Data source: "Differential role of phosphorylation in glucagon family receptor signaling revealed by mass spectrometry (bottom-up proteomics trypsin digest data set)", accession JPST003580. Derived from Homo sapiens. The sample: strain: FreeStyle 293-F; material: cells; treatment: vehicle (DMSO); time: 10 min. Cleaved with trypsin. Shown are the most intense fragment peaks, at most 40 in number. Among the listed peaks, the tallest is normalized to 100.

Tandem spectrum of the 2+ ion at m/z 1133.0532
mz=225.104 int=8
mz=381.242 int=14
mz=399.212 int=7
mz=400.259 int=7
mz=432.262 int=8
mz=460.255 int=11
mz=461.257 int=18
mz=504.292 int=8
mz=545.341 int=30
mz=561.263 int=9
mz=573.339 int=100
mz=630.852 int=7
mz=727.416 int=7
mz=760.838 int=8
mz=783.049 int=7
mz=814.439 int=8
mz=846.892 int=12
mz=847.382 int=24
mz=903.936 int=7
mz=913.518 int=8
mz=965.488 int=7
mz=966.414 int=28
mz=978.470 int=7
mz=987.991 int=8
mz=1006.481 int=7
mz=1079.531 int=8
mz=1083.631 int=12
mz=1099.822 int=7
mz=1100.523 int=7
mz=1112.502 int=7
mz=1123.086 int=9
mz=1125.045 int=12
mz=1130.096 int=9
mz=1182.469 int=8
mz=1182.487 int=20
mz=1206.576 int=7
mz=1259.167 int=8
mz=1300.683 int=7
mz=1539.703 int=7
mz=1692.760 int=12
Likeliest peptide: AAGLFLPGSVGITDPC(cam)ESGNFR (probable)
Mass error: +1.0 ppm
Source protein: Interleukin enhancer-binding factor 2 (ILF2, Q12905)
Neutral mass: 2264.092 Da
Matched peaks: [(432.262, "a5"), (460.255, "b5"), (573.339, "b6"), (727.416, "b8"), (760.838, "y14-H2O(2+)"), (814.439, "b9"), (846.892, "y16(2+)"), (913.518, "b10"), (966.414, "y8"), (1083.631, "b12"), (1182.487, "y10"), (1692.760, "y16")]